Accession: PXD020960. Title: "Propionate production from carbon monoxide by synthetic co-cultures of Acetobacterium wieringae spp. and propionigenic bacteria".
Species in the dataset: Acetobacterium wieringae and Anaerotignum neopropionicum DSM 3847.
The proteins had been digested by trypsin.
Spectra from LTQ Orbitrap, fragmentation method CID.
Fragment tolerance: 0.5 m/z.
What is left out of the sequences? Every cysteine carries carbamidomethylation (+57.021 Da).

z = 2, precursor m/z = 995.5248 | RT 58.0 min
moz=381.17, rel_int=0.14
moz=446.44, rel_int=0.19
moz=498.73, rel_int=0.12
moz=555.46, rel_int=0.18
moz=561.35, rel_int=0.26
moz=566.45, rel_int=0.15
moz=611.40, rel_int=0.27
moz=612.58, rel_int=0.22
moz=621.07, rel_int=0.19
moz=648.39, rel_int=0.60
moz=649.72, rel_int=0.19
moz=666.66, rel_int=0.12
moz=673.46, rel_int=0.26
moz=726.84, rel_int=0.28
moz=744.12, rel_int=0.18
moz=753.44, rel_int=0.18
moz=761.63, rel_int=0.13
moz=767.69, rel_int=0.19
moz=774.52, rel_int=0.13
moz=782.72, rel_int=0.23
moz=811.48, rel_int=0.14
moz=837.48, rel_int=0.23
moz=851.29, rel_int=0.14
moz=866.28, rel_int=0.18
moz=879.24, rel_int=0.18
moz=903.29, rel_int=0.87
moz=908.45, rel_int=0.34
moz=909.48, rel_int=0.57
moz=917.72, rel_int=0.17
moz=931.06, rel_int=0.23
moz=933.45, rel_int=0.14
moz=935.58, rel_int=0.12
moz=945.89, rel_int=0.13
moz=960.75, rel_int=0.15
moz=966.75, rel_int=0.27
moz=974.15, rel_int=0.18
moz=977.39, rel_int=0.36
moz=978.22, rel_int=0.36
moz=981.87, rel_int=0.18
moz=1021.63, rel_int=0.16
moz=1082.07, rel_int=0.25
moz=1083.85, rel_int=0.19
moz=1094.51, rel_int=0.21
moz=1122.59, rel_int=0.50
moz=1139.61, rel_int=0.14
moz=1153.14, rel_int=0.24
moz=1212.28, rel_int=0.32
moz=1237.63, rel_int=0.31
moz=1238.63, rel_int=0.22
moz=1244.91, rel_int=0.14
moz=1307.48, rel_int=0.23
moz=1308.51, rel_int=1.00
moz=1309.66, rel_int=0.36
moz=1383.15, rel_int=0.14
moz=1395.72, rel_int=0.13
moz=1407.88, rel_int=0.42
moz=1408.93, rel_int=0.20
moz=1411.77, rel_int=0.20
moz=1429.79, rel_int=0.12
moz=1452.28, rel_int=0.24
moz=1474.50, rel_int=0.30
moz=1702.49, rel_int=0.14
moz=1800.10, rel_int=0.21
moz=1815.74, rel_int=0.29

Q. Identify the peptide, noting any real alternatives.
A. NAIGNLVADTIM(ox)LSDSAIR
Certainty: high, 99%

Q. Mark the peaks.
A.
mz,ion
561.35,y5
566.45,b6-NH3
648.39,y6
753.44,b8
837.48,y16-H2O 2+
903.29,y17 2+
908.45,y8
1021.63,y9
1122.59,y10
1237.63,y11
1238.63,y11 M+1
1308.51,y12
1309.66,y12 M+1
1407.88,y13
1408.93,y13 M+1
1411.77,b14-H2O
1429.79,b14

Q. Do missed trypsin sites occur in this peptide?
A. Count: 0.

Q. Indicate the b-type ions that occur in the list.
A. b8 and b14.

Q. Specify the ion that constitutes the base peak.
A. m/z: 1308.51 | Ion: y12 | Description: the last 12 residues (ADTIMLSDSAIR), charge 1+